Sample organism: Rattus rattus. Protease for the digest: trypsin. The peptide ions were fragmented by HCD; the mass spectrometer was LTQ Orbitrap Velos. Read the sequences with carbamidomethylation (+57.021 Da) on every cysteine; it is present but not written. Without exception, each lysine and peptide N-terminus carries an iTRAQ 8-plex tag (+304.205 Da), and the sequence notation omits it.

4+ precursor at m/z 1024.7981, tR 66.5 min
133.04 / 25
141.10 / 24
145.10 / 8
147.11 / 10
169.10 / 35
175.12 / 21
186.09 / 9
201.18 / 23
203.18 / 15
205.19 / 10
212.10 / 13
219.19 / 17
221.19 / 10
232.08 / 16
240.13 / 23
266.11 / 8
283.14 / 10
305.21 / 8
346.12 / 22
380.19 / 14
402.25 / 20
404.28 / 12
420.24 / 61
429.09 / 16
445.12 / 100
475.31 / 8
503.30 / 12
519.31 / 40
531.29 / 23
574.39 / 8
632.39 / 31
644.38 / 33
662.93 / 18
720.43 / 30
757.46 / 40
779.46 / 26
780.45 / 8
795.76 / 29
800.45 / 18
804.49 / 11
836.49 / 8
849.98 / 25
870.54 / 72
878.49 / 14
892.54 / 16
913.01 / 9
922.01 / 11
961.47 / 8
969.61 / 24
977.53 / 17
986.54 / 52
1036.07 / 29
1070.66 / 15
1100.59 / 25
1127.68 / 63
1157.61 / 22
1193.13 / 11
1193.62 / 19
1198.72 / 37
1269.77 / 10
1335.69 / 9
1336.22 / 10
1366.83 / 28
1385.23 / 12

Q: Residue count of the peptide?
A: It contains 32 residues.

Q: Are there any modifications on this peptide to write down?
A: Nope.

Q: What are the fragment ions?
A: 175.12: y1; 402.25: y3; 531.29: y4; 644.38: y5; 757.46: y6; 870.54: y7; 969.61: y8; 1070.66: y9; 1127.68: y10; 1198.72: y11; 1269.77: y12; 1366.83: y13; 420.24: b1; 519.31: b2; 632.39: b3; 779.46: b4; 892.54: b5; 662.93: b6^2; 720.43: b7^2; 800.45: b8^2; 849.98: b9^2; 878.49: b10^2; 922.01: b11^2; 986.54: b12^2; 1036.07: b13^2; 1100.59: b14^2; 1157.61: b15^2; 1193.13: b16^2; 913.01: b11-H2O^2; 977.53: b12-H2O^2; 141.10: int PA-CO; 169.10: int PA; 186.09: int NA; 212.10: int NP; 232.08: int AC; 240.13: int PAA; 283.14: int ANP; 346.12: int NAC; 133.04: imm. C(cam); 305.21: intact tag; 1193.62: b16^2+i

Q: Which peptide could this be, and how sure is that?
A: DVLFLKDCVGSEVENACANPAAGTVILLENLR
P(correct): 99%

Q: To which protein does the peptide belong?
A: Phosphoglycerate kinase 1 (Pgk1, P16617, Rattus norvegicus), residues 92 to 123.

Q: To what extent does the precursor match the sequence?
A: m/z calculated: 1024.7971. Resulting error: +0.9 ppm.

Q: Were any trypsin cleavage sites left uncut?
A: The chain stayed uncut after K6, which makes 1.

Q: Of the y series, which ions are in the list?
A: y1, y3, y4, y5, y6, y7, y8, y9, y10, y11, y12 and y13.